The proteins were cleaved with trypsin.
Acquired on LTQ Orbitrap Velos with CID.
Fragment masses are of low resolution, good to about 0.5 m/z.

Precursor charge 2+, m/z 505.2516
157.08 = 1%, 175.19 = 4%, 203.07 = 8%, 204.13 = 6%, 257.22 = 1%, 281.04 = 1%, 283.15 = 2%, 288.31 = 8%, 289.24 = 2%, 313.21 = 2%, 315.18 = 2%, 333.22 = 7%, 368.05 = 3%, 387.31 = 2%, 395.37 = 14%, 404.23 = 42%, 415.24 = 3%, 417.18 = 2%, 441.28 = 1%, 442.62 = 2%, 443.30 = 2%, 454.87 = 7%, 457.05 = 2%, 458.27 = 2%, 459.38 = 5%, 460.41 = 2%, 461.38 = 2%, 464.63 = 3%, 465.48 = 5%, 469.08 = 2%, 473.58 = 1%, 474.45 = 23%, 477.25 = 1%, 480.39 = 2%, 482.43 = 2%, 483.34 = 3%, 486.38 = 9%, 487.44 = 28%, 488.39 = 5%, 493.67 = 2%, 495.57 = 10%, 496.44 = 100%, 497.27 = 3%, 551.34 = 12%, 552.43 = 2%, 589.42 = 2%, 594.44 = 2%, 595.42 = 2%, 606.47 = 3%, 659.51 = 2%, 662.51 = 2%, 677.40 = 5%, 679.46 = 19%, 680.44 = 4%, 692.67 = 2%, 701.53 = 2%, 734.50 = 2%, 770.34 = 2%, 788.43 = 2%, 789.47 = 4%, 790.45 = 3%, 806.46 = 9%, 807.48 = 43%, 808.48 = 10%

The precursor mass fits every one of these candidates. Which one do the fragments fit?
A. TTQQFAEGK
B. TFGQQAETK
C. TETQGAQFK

A (TTQQFAEGK). Matches (b and y ions) = 12 for A, 2 for B and 3 for C.

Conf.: 0.99
Fragment assignments: 175.19 is a2; 203.07 is b2; 333.22 is y3; 395.37 is y7-H2O++; 404.23 is y4; 454.87 is y8++; 459.38 is b4; 496.44 is precursor-H2O++; 551.34 is y5; 552.43 is y5 M+1; 606.47 is b5; 659.51 is b6-H2O; 677.40 is b6; 679.46 is y6; 680.44 is y6 M+1; 788.43 is b7-H2O; 806.46 is b7; 807.48 is y7; 808.48 is y7 M+1